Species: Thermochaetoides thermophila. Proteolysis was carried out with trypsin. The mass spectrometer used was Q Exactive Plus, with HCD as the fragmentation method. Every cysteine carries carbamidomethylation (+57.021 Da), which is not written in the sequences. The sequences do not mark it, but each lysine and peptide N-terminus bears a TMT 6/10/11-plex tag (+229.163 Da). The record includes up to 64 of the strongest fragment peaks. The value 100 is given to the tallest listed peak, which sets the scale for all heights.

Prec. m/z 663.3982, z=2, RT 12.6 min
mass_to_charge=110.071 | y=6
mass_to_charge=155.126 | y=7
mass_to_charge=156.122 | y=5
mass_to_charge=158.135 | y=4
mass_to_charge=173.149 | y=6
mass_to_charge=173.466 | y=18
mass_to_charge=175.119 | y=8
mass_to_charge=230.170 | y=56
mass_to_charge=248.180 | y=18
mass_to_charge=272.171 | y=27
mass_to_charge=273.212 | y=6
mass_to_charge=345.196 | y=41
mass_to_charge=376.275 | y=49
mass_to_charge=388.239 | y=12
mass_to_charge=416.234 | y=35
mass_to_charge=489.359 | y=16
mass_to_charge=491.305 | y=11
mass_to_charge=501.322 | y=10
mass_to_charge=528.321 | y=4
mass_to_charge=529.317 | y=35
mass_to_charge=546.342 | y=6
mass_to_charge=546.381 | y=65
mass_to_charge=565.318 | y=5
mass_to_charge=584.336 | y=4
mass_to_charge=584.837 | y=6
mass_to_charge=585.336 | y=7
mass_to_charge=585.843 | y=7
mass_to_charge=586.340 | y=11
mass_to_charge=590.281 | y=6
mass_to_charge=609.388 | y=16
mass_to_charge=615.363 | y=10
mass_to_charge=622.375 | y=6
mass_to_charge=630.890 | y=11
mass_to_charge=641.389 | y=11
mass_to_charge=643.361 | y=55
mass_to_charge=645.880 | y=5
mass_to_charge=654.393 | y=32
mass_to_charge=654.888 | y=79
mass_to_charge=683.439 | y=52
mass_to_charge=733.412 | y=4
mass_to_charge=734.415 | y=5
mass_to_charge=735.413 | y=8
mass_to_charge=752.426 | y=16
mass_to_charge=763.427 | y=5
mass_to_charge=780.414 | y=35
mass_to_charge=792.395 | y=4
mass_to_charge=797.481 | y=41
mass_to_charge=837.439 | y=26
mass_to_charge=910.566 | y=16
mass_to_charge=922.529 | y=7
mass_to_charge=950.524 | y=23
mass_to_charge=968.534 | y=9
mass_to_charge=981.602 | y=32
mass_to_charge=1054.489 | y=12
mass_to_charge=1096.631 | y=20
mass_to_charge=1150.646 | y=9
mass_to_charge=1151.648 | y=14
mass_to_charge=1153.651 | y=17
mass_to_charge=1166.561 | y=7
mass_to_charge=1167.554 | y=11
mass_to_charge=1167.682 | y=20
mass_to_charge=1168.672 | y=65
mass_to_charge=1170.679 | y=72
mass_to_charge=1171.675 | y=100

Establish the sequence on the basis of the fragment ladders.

Precursor record: m/z 663.3982 | charge 2+ | neutral mass 1324.782 Da.

y series (read from the C-terminus; start 19.018, water plus a proton):
y1 376.275: +357.257 = K(+229.16)
y2 489.359: +113.084 = L/I
y3 546.381: +57.022 = G
y4 683.439: +137.058 = H
y5 797.481: +114.042 = N
y6 910.566: +113.085 = L/I
y7 981.602: +71.036 = A
From the end of the y ladder to the whole peptide (MH+): 344.19 = D with the terminal +229.16

b ladder (N-terminus first), start = proton (1.007):
b1 345.196: +344.189 = D with the terminal +229.16
b2 416.234: +71.038 = A
b3 529.317: +113.083 = L/I
b4 643.361: +114.044 = N
b5 780.414: +137.053 = H
b6 837.439: +57.025 = G
b7 950.524: +113.085 = L/I
The whole peptide (MH+ - H2O) lies 357.25 above the last b ion, matching K(+229.16)

Match = DALNHGLK, mass (calc.) = 1324.787 Da. The mass differences alone cannot distinguish L from I.

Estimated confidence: high, 99%
Annotated peaks: 376.275 y1+ | 489.359 y2+ | 546.381 y3+ | 683.439 y4+ | 797.481 y5+ | 910.566 y6+ | 981.602 y7+ | 491.305 y7++ | 345.196 b1+ | 416.234 b2+ | 529.317 b3+ | 643.361 b4+ | 780.414 b5+ | 837.439 b6+ | 950.524 b7+ | 388.239 a2+ | 501.322 a3+ | 615.363 a4+ | 752.426 a5+ | 922.529 a7+ | 654.393 precursor-H2O++ | 654.888 precursor-NH3++ | 110.071 imm. H | 230.170 whole tag